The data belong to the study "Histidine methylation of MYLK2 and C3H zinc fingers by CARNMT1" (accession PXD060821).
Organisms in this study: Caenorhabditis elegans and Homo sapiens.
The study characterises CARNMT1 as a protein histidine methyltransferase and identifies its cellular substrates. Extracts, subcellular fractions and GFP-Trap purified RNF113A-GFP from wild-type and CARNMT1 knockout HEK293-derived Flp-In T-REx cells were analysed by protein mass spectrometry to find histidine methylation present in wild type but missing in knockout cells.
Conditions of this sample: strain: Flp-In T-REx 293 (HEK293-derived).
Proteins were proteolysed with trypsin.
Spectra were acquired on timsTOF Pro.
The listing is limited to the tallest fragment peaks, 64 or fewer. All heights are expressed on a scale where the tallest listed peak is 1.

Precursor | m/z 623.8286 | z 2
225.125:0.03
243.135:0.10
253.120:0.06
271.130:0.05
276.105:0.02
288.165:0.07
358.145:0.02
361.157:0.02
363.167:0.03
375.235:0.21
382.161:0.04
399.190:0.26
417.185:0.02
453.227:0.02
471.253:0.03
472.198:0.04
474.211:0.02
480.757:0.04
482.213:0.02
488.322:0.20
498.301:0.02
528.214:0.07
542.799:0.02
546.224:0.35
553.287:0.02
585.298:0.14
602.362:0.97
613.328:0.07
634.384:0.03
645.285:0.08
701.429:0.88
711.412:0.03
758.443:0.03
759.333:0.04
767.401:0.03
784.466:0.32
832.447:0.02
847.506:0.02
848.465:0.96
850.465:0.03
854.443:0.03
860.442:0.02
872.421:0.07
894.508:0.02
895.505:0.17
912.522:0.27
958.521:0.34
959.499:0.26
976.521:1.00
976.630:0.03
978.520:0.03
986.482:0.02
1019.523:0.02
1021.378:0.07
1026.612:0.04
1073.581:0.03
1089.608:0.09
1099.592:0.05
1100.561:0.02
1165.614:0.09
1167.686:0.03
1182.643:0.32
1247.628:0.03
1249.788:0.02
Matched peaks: a2 at 243.135 | b2-H2O at 253.120 | b2 at 271.130 | int M[+15.9949]VN at 361.157 | y3 at 375.235 | b3-NH3 at 382.161 | b3 at 399.190 | y4 at 488.322 | b4-H2O at 528.214 | b4 at 546.224 | y5 at 602.362 | b5 at 645.285 | y6 at 701.429 | b6 at 759.333 | y7-CH4SO at 784.466 | y7 at 848.465 | b7 at 872.421 | y8-CH4SO at 912.522 | y8-H2O at 958.521 | y8-NH3 at 959.499 | y8 at 976.521 | y9 at 1089.608
Likeliest peptide: [+42.0106]-DLQM[+15.9949]VNISLR
Match probability: 85%
PTMs: acetylation on the N-terminus and oxidation on M4 | Calculated monoisotopic mass: 1245.6387 Da | Matched intensity: 78% | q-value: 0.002 | Source protein: Prohibitin-2 (PHB2, Q99623) | Residues: 98-107 | Protein's organism: Homo sapiens